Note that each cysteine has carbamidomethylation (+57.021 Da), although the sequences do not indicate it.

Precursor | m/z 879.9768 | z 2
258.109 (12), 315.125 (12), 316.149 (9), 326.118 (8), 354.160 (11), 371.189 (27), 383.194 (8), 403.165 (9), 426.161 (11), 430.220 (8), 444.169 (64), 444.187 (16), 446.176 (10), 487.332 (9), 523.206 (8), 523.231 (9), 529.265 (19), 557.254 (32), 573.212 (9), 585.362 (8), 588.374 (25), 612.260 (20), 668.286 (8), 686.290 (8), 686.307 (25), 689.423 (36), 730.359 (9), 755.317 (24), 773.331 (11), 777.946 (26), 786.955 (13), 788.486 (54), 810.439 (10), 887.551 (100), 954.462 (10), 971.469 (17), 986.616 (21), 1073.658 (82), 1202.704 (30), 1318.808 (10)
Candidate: DAQELESVVVTTALGVK [99%]
Modified residues: none; Calculated mass: 1757.9411 Da; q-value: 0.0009; Species: Flavobacterium johnsoniae; Termini: one end was not made by the enzyme; Residues the ladder does not order: D1-A2, A13-K17
Fragment annotation:
* 258.109 = QE internal
* 315.125 = b3
* 316.149 = ESV internal
* 426.161 = b4-H2O
* 444.169 = b4
* 487.332 = y5
* 529.265 = a5
* 557.254 = b5
* 588.374 = y6
* 668.286 = b6-H2O
* 686.307 = b6
* 689.423 = y7
* 755.317 = b7-H2O
* 773.331 = b7
* 777.946 = y15-H2O^2+
* 786.955 = y15^2+
* 788.486 = y8
* 887.551 = y9
* 971.469 = b9
* 986.616 = y10
* 1073.658 = y11
* 1202.704 = y12

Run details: The sample comes from Flavobacterium johnsoniae. Recorded for this sample: medium: CYE medium. The peptides come from proteins digested with trypsin. Spectrometer: timsTOF Pro.